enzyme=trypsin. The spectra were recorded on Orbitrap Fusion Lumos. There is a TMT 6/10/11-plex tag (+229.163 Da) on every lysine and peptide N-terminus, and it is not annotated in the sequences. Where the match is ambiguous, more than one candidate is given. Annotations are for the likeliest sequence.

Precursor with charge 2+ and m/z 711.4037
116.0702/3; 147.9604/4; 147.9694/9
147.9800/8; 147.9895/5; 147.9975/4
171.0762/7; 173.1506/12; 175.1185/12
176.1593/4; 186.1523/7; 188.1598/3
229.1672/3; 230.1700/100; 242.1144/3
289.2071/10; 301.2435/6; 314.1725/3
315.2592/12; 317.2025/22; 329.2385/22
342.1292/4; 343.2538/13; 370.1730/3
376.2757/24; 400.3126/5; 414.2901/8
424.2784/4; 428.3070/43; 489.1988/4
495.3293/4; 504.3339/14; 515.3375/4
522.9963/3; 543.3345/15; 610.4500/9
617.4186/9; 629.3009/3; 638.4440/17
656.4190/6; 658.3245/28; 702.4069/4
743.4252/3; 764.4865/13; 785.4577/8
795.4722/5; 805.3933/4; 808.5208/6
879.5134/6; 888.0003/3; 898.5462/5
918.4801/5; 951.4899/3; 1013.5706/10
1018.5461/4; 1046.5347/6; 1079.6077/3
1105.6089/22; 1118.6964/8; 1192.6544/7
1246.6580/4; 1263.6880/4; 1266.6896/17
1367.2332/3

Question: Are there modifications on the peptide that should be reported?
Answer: No modification to report.

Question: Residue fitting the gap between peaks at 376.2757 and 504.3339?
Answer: Observed difference: 128.0582. Matching residue: glutamine (Q). Residue mass: 128.0586.

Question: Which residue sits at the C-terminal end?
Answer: K = lysine.

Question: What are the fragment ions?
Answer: y_1 = 376.28 | y_2 = 504.33 | y_3 = 617.42 | y_4 = 764.49 | y_5 = 879.51 | y_7 = 1105.61 | b_1 = 317.20 | b_4 = 658.32 | b_5 = 805.39 | b_6 = 918.48 | b_7 = 1046.53 | a_1 = 289.21 | a_7 = 1018.55 | prec-H2O++ = 702.41 | int. PED = 342.13 | int. PEDF = 489.20 | tag ion = 230.17

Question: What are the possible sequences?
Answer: SPEDFLQK [high]

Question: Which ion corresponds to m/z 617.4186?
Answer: The peak at m/z 617.4186 belongs to y_3, i.e. the last 3 residues (LQK), charge 1+.

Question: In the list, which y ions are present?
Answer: y1, y2, y3, y4, y5 and y7.

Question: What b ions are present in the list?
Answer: b1, b4, b5, b6 and b7.

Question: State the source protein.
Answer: Neutral sphingomyelinase activation associated factor (NSMAF, A0A8C0NNT2), residues 622 to 629.